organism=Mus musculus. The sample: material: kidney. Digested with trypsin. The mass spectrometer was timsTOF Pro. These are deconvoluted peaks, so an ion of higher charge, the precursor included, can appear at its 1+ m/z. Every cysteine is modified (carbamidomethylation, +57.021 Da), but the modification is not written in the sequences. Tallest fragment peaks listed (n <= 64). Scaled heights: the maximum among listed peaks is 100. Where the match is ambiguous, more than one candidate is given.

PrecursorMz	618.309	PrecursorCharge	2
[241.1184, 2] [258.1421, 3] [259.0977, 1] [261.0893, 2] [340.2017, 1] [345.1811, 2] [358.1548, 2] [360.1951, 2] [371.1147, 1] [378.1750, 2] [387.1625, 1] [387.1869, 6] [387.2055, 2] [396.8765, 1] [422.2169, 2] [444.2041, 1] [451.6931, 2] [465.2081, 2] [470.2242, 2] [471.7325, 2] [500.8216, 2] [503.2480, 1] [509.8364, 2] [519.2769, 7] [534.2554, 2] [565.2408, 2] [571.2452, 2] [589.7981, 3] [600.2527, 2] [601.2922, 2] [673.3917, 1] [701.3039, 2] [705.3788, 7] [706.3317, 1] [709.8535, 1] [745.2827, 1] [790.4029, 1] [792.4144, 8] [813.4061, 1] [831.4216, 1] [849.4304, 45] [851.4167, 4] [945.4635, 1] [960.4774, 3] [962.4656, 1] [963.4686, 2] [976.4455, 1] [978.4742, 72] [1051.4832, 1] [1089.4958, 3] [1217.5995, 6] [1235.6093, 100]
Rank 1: GK(lac)EGSSVTEAAK - 75%
Observed mass: 1234.603 Da
What each peak is: 1235.6093 (parent) | 978.4742 (y10) | 849.4304 (y9) | 792.4144 (y8) | 519.2769 (y5) | 705.3788 (y7) | 387.1869 (b3) | 258.1421 (b2) | 589.7981 (y11^2) | 1089.4958 (b11) | 465.2081 (b9-H2O^2) | 241.1184 (b2-NH3) | 444.2041 (b4) | 831.4216 (y9-H2O)